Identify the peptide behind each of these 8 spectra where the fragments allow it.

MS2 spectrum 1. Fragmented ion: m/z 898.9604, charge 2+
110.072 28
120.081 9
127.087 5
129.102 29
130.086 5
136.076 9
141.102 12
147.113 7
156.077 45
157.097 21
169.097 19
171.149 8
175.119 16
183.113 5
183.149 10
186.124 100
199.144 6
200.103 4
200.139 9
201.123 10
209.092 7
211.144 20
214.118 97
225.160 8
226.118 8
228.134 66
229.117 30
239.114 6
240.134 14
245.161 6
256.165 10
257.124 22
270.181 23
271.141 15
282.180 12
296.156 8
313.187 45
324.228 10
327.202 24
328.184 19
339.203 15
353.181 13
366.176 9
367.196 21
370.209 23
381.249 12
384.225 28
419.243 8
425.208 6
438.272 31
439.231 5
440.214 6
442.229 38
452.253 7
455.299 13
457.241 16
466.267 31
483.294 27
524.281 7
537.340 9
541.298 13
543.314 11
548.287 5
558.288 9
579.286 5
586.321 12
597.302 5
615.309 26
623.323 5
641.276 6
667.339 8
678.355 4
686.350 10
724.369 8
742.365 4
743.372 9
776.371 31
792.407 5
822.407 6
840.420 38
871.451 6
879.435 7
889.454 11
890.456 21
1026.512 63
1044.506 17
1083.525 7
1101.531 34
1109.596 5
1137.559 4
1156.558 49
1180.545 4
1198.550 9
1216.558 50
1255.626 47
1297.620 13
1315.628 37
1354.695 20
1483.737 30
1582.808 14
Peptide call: NVVEVVEHINN[Deamidated]EMLR via the M+1 peak
Confidence in the match: about even, 60%
Also possible: NVVEVVEHIN[Deamidated]NEMLR via the M+1 peak, less likely, 20%; NVVEVVEHINNEMLR via the M+2 peak, less likely, 5%
Observed mass: 1795.906 Da (M+1 peak)
Explained peaks, taking the likeliest candidate: 110.07 -> immonium H, 175.12 -> y1, 186.12 -> a2, 214.12 -> b2, 296.16 -> b3-NH3, 313.19 -> b3, 366.18 -> internal VEH, 419.24 -> y3, 425.21 -> b4-NH3, 442.23 -> b4, 524.28 -> b5-NH3, 541.30 -> b5, 548.29 -> y4, 558.29 -> b10-H2O++, 742.37 -> y12++, 889.45 -> p-H2O++, 890.46 -> y7, 1156.56 -> y9, 1255.63 -> y10, 1354.70 -> y11, 1483.74 -> y12, 1582.81 -> y13

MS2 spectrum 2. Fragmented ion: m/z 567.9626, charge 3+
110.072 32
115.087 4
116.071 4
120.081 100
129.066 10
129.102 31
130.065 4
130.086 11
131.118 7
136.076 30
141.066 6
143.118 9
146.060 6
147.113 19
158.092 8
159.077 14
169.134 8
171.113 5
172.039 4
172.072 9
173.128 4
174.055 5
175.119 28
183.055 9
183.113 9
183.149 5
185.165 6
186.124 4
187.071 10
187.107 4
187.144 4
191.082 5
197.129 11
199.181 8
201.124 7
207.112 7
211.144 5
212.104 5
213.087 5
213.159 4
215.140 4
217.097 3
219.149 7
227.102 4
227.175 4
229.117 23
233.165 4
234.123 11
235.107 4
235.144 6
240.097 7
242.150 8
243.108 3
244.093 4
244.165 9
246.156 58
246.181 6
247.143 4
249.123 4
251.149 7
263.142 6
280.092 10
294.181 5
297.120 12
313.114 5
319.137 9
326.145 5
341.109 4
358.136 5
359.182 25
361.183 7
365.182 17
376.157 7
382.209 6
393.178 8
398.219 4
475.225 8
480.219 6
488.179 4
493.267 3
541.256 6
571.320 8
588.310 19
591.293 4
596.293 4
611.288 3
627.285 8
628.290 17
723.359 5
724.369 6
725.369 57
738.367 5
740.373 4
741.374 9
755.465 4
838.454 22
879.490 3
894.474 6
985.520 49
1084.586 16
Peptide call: LN[Deamidated]AGNFVFIHLNDAR
Confidence in the match: highly likely, 90%
Also possible: nothing close
Mass error: +1.5 ppm
Bond coverage: 10 of 14
Observed mass: 1700.866 Da
Order taken from the database: L1-N2, A3-F6
Explained peaks: 110.07 -> immonium H, 120.08 -> immonium F, 129.07 -> internal AG, 158.09 -> y1-NH3, 159.08 -> internal N[Deamidated]A-CO, 172.07 -> internal GN, 175.12 -> y1, 187.07 -> internal N[Deamidated]A, 201.12 -> a2, 219.15 -> internal FV-CO, 229.12 -> b2, 243.11 -> internal AGN, 244.09 -> internal N[Deamidated]AG, 246.16 -> y2, 247.14 -> internal FV, 251.15 -> internal IH, 319.14 -> internal GNF, 358.14 -> internal N[Deamidated]AGN, 361.18 -> y3, 398.22 -> internal FIH, 475.23 -> y4, 480.22 -> internal HLND, 493.27 -> y8++, 588.31 -> y5, 725.37 -> y6, 838.45 -> y7, 985.52 -> y8, 1084.59 -> y9

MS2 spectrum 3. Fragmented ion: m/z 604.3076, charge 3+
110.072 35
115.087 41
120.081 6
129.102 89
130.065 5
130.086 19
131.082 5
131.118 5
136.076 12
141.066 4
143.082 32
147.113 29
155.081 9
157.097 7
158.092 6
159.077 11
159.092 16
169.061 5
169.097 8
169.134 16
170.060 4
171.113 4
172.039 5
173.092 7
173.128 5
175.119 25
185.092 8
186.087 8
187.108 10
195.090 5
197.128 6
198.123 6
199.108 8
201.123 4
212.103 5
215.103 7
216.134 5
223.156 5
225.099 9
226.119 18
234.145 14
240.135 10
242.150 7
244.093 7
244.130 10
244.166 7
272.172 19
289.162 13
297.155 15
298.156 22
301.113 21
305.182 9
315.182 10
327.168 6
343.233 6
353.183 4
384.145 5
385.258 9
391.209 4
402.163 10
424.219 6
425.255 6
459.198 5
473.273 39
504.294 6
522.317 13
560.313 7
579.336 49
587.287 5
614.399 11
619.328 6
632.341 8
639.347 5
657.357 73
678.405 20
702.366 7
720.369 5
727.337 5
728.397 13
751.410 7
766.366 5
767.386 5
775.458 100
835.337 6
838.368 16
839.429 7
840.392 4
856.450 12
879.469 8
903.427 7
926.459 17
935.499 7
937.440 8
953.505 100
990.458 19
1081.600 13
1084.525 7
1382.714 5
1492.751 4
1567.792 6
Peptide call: AATGQDWKPGAAPSPAASK
Confidence in the match: almost certain, 99%
Also possible: nothing close
Mass error: +0.0 ppm
Bond coverage: 12 of 18
Observed mass: 1809.901 Da
Order taken from the database: G4-Q5, D6-W7, G10-A11, P13-S14, P15-A16
Explained peaks: 115.09 -> a2, 129.10 -> y1-H2O, 130.09 -> y1-NH3, 143.08 -> b2, 147.11 -> y1, 159.09 -> immonium W, 216.13 -> a3, 226.12 -> b3-H2O, 234.15 -> y2, 240.14 -> internal AAP, 244.13 -> b3, 297.16 -> internal PGAA, 301.11 -> internal GQD, 305.18 -> y3, 327.17 -> internal AAPS, 353.18 -> internal APSP, 402.16 -> internal TGQD, 424.22 -> internal PSPAA, 473.27 -> y5, 639.35 -> y7-H2O, 657.36 -> y7, 728.40 -> y8, 839.43 -> y10-NH3, 840.39 -> b8-H2O, 856.45 -> y10, 935.50 -> y11-H2O, 953.51 -> y11, 1081.60 -> y12, 1382.71 -> y14, 1492.75 -> y15-H2O, 1567.79 -> y16

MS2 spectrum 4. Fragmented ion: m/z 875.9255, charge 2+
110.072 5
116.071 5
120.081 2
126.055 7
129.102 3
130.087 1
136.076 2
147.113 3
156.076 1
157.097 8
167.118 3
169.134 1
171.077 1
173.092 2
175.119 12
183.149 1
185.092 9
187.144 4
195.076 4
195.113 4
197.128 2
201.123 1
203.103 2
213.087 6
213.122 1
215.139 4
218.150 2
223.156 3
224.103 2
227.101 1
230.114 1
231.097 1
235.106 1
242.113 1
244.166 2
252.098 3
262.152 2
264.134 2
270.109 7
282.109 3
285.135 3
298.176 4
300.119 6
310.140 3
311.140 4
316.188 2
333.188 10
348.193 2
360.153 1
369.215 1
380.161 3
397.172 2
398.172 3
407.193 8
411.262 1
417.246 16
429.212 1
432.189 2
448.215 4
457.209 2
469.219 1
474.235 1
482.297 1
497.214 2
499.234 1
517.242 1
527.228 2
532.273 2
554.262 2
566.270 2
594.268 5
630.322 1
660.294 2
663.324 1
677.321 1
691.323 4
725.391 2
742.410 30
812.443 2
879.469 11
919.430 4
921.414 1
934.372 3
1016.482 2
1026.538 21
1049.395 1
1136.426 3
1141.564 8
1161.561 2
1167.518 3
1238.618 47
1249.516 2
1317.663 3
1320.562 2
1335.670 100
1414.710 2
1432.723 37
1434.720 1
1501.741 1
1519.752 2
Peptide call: ETSPPPDFHPLDLER via the M+1 peak
Confidence in the match: almost certain, 99%
Also possible: nothing close
Bond coverage: 11 of 14
Observed mass: 1749.836 Da (M+1 peak)
Order taken from the database: E1-T2, P10-L11, L13-E14
Explained peaks: 110.07 -> immonium H, 120.08 -> immonium F, 157.10 -> internal SP-CO, 167.12 -> internal PP-CO, 175.12 -> y1, 185.09 -> internal SP, 195.11 -> internal PP, 203.10 -> a2, 213.09 -> b2-H2O, 231.10 -> b2, 285.14 -> internal FH, 300.12 -> b3-H2O, 310.14 -> internal PPD, 360.15 -> internal PDF, 397.17 -> b4-H2O, 407.19 -> internal PPPD, 417.25 -> y3, 457.21 -> internal PPDF, 497.21 -> internal PDFH, 532.27 -> y4, 554.26 -> internal PPPDF, 594.27 -> internal PPDFH, 691.32 -> internal PPPDFH, 725.39 -> y6-NH3, 742.41 -> y6, 879.47 -> y7, 1026.54 -> y8, 1141.56 -> y9, 1238.62 -> y10, 1317.66 -> y11-H2O, 1335.67 -> y11, 1414.71 -> y12-H2O, 1432.72 -> y12, 1501.74 -> y13-H2O, 1519.75 -> y13

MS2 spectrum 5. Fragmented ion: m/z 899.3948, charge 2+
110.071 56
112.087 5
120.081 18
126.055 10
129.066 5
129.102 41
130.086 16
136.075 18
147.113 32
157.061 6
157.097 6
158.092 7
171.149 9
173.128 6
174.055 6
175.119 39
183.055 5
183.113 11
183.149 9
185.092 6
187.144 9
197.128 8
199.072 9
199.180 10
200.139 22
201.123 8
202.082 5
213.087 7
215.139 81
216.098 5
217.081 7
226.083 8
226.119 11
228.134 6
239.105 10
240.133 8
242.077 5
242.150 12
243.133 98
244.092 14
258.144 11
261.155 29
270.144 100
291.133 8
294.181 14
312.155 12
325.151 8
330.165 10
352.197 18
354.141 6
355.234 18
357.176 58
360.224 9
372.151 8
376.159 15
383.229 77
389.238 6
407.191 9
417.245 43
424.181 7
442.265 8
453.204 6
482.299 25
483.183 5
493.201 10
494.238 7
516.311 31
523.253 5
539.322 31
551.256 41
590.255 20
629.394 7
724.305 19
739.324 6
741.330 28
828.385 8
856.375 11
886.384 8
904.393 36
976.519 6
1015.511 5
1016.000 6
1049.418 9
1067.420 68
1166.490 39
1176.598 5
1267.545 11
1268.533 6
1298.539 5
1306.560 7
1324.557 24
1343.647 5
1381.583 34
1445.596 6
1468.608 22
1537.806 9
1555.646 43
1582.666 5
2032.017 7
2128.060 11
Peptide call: TLHFDDESLSENDFK via the M+1 peak
Confidence in the match: highly likely, 90%
Also possible: nothing close
Bond coverage: 7 of 14
Observed mass: 1796.775 Da (M+1 peak)
Order taken from the database: T1-L2, D5-L9, S10-E11, N12-D13
Explained peaks: 110.07 -> immonium H, 120.08 -> immonium F, 129.10 -> y1-H2O, 130.09 -> y1-NH3, 147.11 -> y1, 187.14 -> a2, 197.13 -> b2-H2O, 215.14 -> b2, 294.18 -> y2, 352.20 -> b3, 523.25 -> y4, 739.32 -> y6, 1166.49 -> y10-NH3, 1298.54 -> y11, 1445.60 -> y12, 1582.67 -> y13

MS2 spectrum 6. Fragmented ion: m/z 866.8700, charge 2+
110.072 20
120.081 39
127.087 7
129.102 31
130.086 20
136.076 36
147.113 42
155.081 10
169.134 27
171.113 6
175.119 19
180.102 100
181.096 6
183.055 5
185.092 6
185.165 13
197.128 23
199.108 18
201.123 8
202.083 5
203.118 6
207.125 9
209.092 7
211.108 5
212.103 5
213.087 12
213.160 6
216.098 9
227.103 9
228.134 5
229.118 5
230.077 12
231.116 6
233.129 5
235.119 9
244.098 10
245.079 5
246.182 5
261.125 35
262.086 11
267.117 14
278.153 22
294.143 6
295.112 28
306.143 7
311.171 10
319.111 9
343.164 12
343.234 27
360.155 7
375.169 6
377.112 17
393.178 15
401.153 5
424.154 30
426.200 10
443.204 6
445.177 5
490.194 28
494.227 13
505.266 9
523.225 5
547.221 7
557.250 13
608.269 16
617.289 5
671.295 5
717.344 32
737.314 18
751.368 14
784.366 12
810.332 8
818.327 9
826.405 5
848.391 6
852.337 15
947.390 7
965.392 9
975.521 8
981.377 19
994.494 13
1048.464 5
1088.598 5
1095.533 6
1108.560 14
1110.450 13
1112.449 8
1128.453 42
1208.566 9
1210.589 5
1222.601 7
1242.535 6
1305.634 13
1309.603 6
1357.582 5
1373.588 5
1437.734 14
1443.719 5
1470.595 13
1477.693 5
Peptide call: LM[Oxidation]NDIFEDENTDMK via the M+2 peak
Confidence in the match: almost certain, 99%
Also possible: nothing close
Bond coverage: 12 of 13
Observed mass: 1731.725 Da (M+2 peak)
Order taken from the database: L1-M2
Explained peaks: 120.08 -> immonium F, 129.10 -> y1-H2O, 130.09 -> y1-NH3, 147.11 -> y1, 197.13 -> b2-CH4SO, 233.13 -> a2, 261.13 -> b2, 278.15 -> y2, 311.17 -> b3-CH4SO, 375.17 -> b3, 377.11 -> internal M[Oxidation]ND, 393.18 -> y3, 426.20 -> b4-CH4SO, 490.19 -> b4, 494.23 -> y4, 608.27 -> y5, 737.31 -> y6, 852.34 -> y7, 981.38 -> y8, 1110.45 -> y9-H2O, 1128.45 -> y9, 1470.60 -> y12

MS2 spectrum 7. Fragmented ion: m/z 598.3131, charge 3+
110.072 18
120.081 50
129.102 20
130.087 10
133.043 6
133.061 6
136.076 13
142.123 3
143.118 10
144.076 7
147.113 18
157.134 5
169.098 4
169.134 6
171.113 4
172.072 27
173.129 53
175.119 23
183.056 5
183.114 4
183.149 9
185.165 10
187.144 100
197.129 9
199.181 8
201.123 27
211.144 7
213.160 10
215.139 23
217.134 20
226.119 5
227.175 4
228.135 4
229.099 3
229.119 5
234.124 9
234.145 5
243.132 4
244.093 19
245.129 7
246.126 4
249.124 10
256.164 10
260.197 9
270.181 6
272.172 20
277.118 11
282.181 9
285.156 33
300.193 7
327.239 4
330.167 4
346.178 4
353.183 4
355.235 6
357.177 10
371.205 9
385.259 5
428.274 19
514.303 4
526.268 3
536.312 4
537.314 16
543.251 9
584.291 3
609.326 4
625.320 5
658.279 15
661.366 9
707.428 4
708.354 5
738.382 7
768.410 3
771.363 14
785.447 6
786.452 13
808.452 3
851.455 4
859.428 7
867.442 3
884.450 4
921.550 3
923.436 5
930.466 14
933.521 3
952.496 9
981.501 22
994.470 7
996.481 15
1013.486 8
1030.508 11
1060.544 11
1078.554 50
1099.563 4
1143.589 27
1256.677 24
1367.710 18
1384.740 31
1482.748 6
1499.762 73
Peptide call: NGIVLSMPPIIN[Deamidated]GDHSK
Confidence in the match: almost certain, 99%
Also possible: nothing close
Mass error: -0.8 ppm
Bond coverage: 11 of 16
Observed mass: 1791.917 Da
Order taken from the database: N1-G2, V4-M7, G13-D14
Explained peaks: 110.07 -> immonium H, 129.10 -> y1-H2O, 130.09 -> y1-NH3, 144.08 -> a2, 147.11 -> y1, 172.07 -> b2, 234.15 -> y2, 270.18 -> internal GIV, 282.18 -> internal VLS-H2O, 285.16 -> b3, 300.19 -> internal VLS, 371.21 -> y3, 536.31 -> internal PPIIN[Deamidated], 543.25 -> y5, 658.28 -> y6, 771.36 -> y7, 884.45 -> y8, 981.50 -> y9, 1060.54 -> y10-H2O, 1078.55 -> y10

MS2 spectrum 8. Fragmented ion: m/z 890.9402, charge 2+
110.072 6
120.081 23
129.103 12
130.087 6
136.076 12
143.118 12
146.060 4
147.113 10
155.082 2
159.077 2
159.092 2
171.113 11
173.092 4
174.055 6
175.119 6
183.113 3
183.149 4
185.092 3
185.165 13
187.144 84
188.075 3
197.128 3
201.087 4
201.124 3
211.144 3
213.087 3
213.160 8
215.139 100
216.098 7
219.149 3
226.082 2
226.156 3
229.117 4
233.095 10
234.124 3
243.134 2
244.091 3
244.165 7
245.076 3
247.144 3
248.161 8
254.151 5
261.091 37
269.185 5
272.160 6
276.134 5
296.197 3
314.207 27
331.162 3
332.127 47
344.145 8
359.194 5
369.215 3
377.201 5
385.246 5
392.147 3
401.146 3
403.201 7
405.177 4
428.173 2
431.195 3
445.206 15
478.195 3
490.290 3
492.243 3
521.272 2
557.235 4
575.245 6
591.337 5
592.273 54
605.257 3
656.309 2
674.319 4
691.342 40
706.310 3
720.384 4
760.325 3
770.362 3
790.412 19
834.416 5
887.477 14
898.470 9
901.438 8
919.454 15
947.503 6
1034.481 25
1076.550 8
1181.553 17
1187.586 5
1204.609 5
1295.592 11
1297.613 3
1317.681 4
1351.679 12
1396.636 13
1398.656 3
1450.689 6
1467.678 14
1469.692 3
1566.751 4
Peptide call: TLVATNFDEVVFD[Dehydrated]NSK
Confidence in the match: highly likely, 90%
Also possible: nothing close
Mass error: -1.2 ppm
Bond coverage: 12 of 15
Observed mass: 1779.866 Da
Order taken from the database: T1-L2, D13-S15
Explained peaks: 120.08 -> immonium F, 129.10 -> y1-H2O, 130.09 -> y1-NH3, 143.12 -> internal VA-CO, 147.11 -> y1, 155.08 -> internal AT-H2O, 171.11 -> internal VA, 173.09 -> internal AT, 185.17 -> internal LV-CO, 187.14 -> a2, 197.13 -> b2-H2O, 201.12 -> internal EV-CO, 213.16 -> internal LV, 215.14 -> b2, 216.10 -> internal TN, 219.15 -> internal VF-CO, 229.12 -> internal EV, 245.08 -> internal DE, 247.14 -> internal VF, 254.15 -> internal VAT-H2O, 272.16 -> internal VAT, 296.20 -> b3-H2O, 314.21 -> b3, 331.16 -> y3-NH3, 344.15 -> internal DEV, 385.25 -> b4, 392.15 -> internal FDE, 445.21 -> y4, 478.20 -> internal TNFD, 575.25 -> y5-NH3, 592.27 -> y5, 674.32 -> y6-NH3, 691.34 -> y6, 790.41 -> y7, 901.44 -> y8-H2O, 919.45 -> y8, 1034.48 -> y9, 1181.55 -> y10, 1295.59 -> y11, 1396.64 -> y12, 1467.68 -> y13, 1566.75 -> y14

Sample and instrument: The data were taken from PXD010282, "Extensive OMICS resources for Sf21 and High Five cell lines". The study's record names Spodoptera frugiperda and Trichoplusia ni. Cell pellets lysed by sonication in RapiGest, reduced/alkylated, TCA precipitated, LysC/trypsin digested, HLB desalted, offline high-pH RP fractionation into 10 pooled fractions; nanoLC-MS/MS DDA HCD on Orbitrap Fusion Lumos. The proteins underwent trypsin digestion. Note that fragments of known charge are reported as if singly charged.